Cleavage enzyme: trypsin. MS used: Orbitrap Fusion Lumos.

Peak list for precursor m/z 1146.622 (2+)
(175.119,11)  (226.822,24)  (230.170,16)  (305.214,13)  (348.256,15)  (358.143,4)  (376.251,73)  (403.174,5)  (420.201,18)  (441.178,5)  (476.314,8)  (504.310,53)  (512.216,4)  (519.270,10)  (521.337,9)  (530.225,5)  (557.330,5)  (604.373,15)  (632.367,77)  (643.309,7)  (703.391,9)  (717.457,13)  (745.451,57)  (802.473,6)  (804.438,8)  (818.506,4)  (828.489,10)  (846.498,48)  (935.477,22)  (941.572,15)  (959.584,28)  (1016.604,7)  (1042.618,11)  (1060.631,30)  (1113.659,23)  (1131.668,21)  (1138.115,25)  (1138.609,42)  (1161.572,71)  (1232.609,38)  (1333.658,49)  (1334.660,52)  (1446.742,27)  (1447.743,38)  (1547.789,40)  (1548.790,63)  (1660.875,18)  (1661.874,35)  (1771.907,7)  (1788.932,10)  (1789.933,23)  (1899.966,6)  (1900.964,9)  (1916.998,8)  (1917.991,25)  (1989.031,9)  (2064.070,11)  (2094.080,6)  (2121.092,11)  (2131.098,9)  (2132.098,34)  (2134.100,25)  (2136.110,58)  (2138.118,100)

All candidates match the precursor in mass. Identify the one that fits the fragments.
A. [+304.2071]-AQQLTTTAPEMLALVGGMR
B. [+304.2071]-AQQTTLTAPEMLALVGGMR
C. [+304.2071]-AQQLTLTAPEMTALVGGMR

C, sequence [+304.2071]-AQQLTLTAPEMTALVGGMR. b and y ions matched in the spectrum: 14 for A, 10 for B and 22 for C.

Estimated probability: 99%
Fragment ions:
ion	m/z
y1	175.119
whole tag	305.214
a1	348.256
internal PEM	358.143
b1	376.251
y4-NH3	403.174
y4	420.201
a2	476.314
b2	504.310
y5	519.270
internal PEMTA	530.225
a3	604.373
b3	632.367
internal PEMTAL	643.309
y7	703.391
a4	717.457
b4	745.451
y8	804.438
a5	818.506
b5-H2O	828.489
b5	846.498
y9	935.477
b6-H2O	941.572
b6	959.584
b7-H2O	1042.618
b7	1060.631
b8-H2O	1113.659
b8	1131.668
p-NH3 2+	1138.115
p-NH3 2+ M+1	1138.609
y11	1161.572
y12	1232.609
y13	1333.658
y13 M+1	1334.660
y14	1446.742
y14 M+1	1447.743
y15	1547.789
y15 M+1	1548.790
b13	1660.875
b13 M+1	1661.874
y17-NH3	1771.907
y17	1788.932
y18-NH3	1899.966
y18-NH3 M+1	1900.964
y18	1916.998